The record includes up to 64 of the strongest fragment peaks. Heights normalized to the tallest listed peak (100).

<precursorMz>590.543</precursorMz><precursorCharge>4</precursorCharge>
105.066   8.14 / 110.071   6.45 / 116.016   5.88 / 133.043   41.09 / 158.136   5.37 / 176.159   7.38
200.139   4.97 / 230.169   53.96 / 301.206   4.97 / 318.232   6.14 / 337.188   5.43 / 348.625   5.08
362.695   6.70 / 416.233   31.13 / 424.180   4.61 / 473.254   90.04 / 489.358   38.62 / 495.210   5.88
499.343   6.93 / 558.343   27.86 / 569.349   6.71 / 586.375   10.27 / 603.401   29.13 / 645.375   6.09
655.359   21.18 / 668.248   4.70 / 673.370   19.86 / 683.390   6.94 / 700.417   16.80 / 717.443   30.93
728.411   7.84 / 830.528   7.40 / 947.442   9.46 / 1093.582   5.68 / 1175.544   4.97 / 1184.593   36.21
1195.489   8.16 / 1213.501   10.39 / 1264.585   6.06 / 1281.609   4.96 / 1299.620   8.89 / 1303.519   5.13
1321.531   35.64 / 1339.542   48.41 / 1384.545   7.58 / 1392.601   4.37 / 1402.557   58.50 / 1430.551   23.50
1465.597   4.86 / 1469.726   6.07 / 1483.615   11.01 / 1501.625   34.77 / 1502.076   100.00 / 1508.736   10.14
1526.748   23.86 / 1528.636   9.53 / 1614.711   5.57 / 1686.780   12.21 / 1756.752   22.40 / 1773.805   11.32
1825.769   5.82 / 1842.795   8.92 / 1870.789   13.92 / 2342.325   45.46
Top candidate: [TMT6plex]-ADGLSC[Carbamidomethyl]GGIDGC[Carbamidomethyl]VLNNLK[TMT6plex] with a calcium ion in place of two protons (+37.947 Da); the site is not settled - 0.90
Precursor neutral mass: 2358.143 Da
Matched peaks: y2 at 489.358, y3 at 603.401, y4 at 717.443, y5 at 830.528, y9 at 1299.620, y11 at 1469.726, y12 at 1526.748, y13 at 1686.780, y14 at 1773.805, b1 at 301.206, b2 at 416.233, b3 at 473.254, b5 at 673.370, b8 at 947.442, b10 at 1213.501, b12 at 1430.551, b15 at 1756.752, b16 at 1870.789, y3-NH3 at 586.375, y4-NH3 at 700.417, y9-H2O at 1281.609, y12-H2O at 1508.736, b5-H2O at 655.359, b10-H2O at 1195.489, a5 at 645.375, a12 at 1402.557, a16 at 1842.795, immonium C(cam) at 133.043, intact tag at 230.169

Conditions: Sample organism: Nematostella vectensis. The digestion used trypsin. Spectra from Q Exactive.